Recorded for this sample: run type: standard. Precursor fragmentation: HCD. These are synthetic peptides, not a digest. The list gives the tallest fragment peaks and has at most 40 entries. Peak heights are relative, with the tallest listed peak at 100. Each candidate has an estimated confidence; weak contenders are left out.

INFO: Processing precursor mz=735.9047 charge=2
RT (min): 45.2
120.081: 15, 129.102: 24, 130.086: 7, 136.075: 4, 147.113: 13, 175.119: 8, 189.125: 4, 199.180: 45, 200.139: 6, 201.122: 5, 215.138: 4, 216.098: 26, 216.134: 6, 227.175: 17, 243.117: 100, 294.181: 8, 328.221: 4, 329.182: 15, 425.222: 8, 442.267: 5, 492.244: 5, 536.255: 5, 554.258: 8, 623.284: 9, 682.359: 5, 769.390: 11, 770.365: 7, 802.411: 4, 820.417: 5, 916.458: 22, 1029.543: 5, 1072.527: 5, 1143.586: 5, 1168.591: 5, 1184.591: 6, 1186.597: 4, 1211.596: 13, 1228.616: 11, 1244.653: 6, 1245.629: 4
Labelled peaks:
  147.11 y1 +K
  294.18 y2 +F
  425.22 y3 +M
  682.36 y5 +KE
  769.39 y6 +S
  916.46 y7 +F
  1029.54 y8 +I
  1143.59 y9 +N
  227.18 b2 +LI
  328.22 b3 +T
  442.27 b4 +N
  129.10 y1-H2O
  130.09 y1-NH3
  536.26 y4-H2O
  199.18 a2
  215.14 internal-IT
  216.10 internal-TN
  216.13 internal-SK
  329.18 internal-ITN
  492.24 internal-FSKE
  120.08 immonium F
Candidate peptides:
  LITNIFSKEMFK | 99%
Chemical formula: C69H111N15O18S | Theoretical neutral mass: 1469.7952 Da | Bond coverage: 9 of 11 | Order not fixed by the main ion series: K8-E9